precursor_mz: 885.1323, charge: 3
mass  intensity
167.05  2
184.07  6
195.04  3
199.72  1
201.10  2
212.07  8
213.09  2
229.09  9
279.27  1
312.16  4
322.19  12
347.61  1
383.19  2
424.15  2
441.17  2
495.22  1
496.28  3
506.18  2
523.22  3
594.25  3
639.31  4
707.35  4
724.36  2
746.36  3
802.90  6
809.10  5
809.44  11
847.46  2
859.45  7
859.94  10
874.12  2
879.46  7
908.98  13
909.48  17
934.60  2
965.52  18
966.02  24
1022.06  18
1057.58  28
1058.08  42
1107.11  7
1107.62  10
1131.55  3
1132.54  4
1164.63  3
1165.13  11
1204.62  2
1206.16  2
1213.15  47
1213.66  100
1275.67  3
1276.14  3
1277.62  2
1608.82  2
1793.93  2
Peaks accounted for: 322.19 (y2 +FR), 1277.62 (y10), 639.31 (y10++), 746.36 (y12++ +VD), 802.90 (y13++ +L), 859.45 (y14++ +L), 908.98 (y15++ +V), 965.52 (y16++ +I), 1022.06 (y17++ +L), 1057.58 (y18++ +A), 1107.11 (y19++ +V), 1164.63 (y20++ +D), 1213.15 (y21++ +P), 809.10 (y21+++), 229.09 (b2 +NN), 441.17 (b4 +PD), 724.36 (b7 +VAL), 1131.55 (y9-NH3), 212.07 (b2-NH3), 424.15 (b4-NH3), 523.22 (b5-NH3), 594.25 (b6-NH3), 201.10 (a2), 879.46 (p-NH3+++), 213.09 (int(PD)), 312.16 (int(PDV)), 383.19 (int(PDVA)), 496.28 (int(PDVAL)), 809.44 (y21+++ isotope), 859.94 (y14++ isotope), 909.48 (y15++ isotope), 966.02 (y16++ isotope), 1058.08 (y18++ isotope), 1107.62 (y19++ isotope), 1132.54 (y9-NH3 isotope), 1213.66 (y21++ isotope)
Top hit: NNPDVALIVLLVDERPEEVTDFR
P(correct): 0.99
Mods: none; Chemical formula: C117H189N31O39; Calculated mass: 2652.3759 Da; Precursor error: -0.3 ppm; Bond coverage: 12 of 22; Protein match: Transcription termination factor Rho (rho, A0A0D8FWA6); Protein positions: 368-390; Measured neutral mass: 2652.375 Da

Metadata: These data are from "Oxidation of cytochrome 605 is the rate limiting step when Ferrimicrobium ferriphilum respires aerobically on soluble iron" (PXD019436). Source organism: Ferrimicrobium acidiphilum DSM 19497. Sample conditions: strain: DSM 19497; material: cells. The sample was digested using trypsin. Instrument: Orbitrap Fusion, HCD.